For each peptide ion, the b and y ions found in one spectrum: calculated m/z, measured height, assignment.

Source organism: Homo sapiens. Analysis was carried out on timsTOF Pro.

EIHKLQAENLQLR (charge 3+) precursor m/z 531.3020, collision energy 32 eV
<pre>
288.203 [366] = y(2)+
311.190 [759] = b(5)++
380.193 [659] = b(3)+
416.262 [612] = y(3)+
475.259 [638] = b(8)++
508.288 [377] = b(4)+
529.346 [335] = y(4)+
606.857 [523] = y(10)++
621.372 [523] = b(5)+
643.389 [999] = y(5)+
675.386 [492] = y(11)++
749.430 [398] = b(6)+
772.431 [220] = y(6)+
820.468 [293] = b(7)+
843.468 [371] = y(7)+
949.510 [539] = b(8)+
971.527 [429] = y(8)+
1084.611 [466] = y(9)+
</pre>

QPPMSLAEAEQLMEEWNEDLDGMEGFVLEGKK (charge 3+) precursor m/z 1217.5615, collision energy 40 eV
<pre>
332.229 [482] = y(3)+
597.813 [999] = y(11)++
877.514 [673] = y(8)+
1006.557 [564] = y(9)+
1178.527 [442] = y(20)++
1299.099 [333] = y(22)++
1399.138 [707] = y(24)++
1555.713 [442] = b(14)+
</pre>

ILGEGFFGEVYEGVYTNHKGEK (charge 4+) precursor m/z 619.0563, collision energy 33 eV
<pre>
488.746 [711] = y(8)++
566.791 [676] = y(10)++
598.331 [302] = y(5)+
617.329 [999] = b(6)+
631.312 [549] = y(11)++
712.374 [598] = y(6)+
712.844 [809] = y(12)++
813.421 [500] = y(7)+
821.419 [274] = b(8)+
855.410 [886] = y(15)++
950.462 [436] = b(9)+
976.485 [295] = y(8)+
1132.575 [563] = y(10)+
</pre>

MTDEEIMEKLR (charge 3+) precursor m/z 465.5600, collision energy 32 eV
<pre>
288.203 [469] = y(2)+
338.694 [737] = y(5)++
395.236 [368] = y(6)++
416.298 [414] = y(3)+
477.165 [459] = b(4)+
545.341 [797] = y(4)+
676.381 [999] = y(5)+
789.465 [802] = y(6)+
918.508 [308] = y(7)+
1162.577 [313] = y(9)+
1220.554 [45] = b(10)+
1263.625 [45] = y(10)+
</pre>

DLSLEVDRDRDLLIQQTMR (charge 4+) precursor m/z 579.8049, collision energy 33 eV
<pre>
407.207 [478] = y(3)+
535.266 [258] = y(4)+
600.304 [517] = b(10)++
657.345 [492] = b(6)+
657.818 [707] = b(11)++
663.324 [122] = y(5)+
694.869 [424] = y(11)++
714.360 [999] = b(12)++
770.902 [302] = b(13)++
827.444 [473] = b(14)++
889.492 [302] = y(7)+
891.473 [278] = b(15)++
1002.576 [366] = y(8)+
1427.713 [44] = b(12)+
</pre>

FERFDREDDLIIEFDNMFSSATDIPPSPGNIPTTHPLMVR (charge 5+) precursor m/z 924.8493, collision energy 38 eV
<pre>
526.289 [218] = y(9)++
605.760 [466] = b(9)++
615.365 [502] = y(5)+
716.890 [539] = y(13)++
718.844 [623] = b(11)++
808.932 [569] = y(15)++
839.907 [460] = b(13)++
857.459 [999] = y(16)++
913.441 [357] = b(14)++
970.955 [478] = b(15)++
1022.038 [436] = y(19)++
1027.976 [545] = b(16)++
1051.572 [321] = y(9)+
1093.497 [351] = b(17)++
1167.031 [515] = b(18)++
1210.547 [557] = b(19)++
1397.619 [545] = b(23)++
1454.161 [388] = b(24)++
</pre>

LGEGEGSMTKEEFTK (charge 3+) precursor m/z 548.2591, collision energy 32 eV
<pre>
248.160 [639] = y(2)+
524.271 [639] = y(4)+
560.253 [93] = b(11)++
579.279 [999] = y(10)++
643.800 [741] = y(11)++
653.314 [896] = y(5)+
672.311 [979] = y(12)++
765.343 [989] = y(14)++
781.409 [319] = y(6)+
882.457 [669] = y(7)+
1157.551 [793] = y(10)+
1343.615 [803] = y(12)+
1395.610 [93] = b(13)+
</pre>

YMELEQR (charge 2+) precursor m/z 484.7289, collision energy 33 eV
<pre>
303.178 [932] = y(2)+
424.154 [749] = b(3)+
432.220 [999] = y(3)+
545.304 [566] = y(4)+
674.347 [798] = y(5)+
805.387 [372] = y(6)+
</pre>

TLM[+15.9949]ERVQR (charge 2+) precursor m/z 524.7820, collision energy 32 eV
<pre>
491.217 [510] = b(4)+
558.347 [554] = y(4)+
647.318 [292] = b(5)+
687.390 [999] = y(5)+
746.387 [678] = b(6)+
834.425 [605] = y(6)+
874.445 [248] = b(7)+
</pre>